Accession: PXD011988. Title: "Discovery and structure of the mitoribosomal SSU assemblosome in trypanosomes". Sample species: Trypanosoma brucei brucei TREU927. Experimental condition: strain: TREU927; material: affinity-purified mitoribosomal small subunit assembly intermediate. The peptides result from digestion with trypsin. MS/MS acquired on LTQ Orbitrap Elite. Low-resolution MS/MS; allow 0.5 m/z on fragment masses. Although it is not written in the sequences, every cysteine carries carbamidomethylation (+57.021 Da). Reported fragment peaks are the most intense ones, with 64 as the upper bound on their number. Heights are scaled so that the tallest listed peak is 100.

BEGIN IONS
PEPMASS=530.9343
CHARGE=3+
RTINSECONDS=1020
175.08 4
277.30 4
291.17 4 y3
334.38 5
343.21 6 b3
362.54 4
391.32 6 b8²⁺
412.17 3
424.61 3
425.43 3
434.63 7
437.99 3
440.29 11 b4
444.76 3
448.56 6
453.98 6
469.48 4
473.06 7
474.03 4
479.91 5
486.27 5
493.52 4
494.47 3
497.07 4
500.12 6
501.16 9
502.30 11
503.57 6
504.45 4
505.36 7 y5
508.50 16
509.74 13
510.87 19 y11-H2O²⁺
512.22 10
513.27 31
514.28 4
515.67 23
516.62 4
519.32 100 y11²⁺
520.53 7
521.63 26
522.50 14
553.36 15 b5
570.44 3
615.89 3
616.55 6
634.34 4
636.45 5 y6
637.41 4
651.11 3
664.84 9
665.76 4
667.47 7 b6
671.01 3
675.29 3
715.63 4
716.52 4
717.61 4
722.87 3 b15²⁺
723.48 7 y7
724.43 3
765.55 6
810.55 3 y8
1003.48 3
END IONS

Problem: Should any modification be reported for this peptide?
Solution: None to report.

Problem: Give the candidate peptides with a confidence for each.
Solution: RADPLNGGSSMTLGSK
Confidence: almost certain, 99%
Alternatives: -

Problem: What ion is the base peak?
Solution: m/z 519.32 corresponds to y11²⁺, i.e. the last 11 residues (NGGSSMTLGSK), charge 2+.

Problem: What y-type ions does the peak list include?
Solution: y3, y5, y6, y7, y8 and y11.

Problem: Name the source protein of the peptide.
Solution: Uncharacterized protein (Tb08.5H5.370, Q57UK0), residues 10 to 25.

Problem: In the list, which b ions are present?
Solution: b3, b4, b5, b6, b8 and b15.